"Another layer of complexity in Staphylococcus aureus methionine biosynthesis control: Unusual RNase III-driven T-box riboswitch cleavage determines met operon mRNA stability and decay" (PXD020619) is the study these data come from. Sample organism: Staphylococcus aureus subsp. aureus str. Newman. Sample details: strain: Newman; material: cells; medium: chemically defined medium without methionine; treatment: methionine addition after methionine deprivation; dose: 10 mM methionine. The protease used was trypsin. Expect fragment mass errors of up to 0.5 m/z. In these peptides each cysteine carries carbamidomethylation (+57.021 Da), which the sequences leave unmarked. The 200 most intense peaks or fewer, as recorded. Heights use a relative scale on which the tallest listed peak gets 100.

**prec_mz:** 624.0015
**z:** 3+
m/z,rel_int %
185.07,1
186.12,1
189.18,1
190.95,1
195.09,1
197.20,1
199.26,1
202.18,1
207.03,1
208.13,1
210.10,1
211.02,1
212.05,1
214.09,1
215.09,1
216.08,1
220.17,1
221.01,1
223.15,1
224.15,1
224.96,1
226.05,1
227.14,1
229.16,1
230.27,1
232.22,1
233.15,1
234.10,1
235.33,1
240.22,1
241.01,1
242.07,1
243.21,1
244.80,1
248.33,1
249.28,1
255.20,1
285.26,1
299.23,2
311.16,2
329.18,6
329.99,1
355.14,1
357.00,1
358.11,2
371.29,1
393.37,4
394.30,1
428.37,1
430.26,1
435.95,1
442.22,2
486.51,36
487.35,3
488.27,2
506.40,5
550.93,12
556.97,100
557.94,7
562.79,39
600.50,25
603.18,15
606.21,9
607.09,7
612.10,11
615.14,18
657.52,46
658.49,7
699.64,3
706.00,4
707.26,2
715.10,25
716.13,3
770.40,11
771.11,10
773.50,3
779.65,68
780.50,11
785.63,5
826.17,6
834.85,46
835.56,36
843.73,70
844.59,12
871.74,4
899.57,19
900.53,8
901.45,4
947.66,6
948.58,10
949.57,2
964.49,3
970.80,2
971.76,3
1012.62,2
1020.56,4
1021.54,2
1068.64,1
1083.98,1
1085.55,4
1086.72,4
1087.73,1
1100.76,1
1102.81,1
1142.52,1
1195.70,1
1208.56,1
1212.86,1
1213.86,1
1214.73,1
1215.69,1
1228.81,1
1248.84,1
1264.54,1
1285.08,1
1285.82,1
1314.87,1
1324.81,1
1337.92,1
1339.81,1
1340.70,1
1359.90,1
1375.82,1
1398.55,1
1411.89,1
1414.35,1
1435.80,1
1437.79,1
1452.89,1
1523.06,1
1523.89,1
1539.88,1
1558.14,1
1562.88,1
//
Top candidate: ALQEDVKDGEKPVNLSK
Confidence: 99%
Elemental formula: C80H136N22O29; Monoisotopic mass: 1868.9844 Da; Error: -0.9 ppm; Backbone bonds with an ion: 7 of 16; Protein: Lipoprotein (NWMN_0428, A0A0H3K722); Protein positions: 252-268; Species: Staphylococcus aureus
Peak annotations:
556.97,y15-18(3+) or b5
843.73,y15(2+)
779.65,y14(2+)
657.52,y6
562.79,y15(3+)
486.51,y9(2+)
715.10,y13(2+)
600.50,y16(3+)
899.57,b8
770.40,y14-18(2+)
900.53,b8 iso1
658.49,y6 iso1
785.63,y7
1085.55,b10
971.76,y9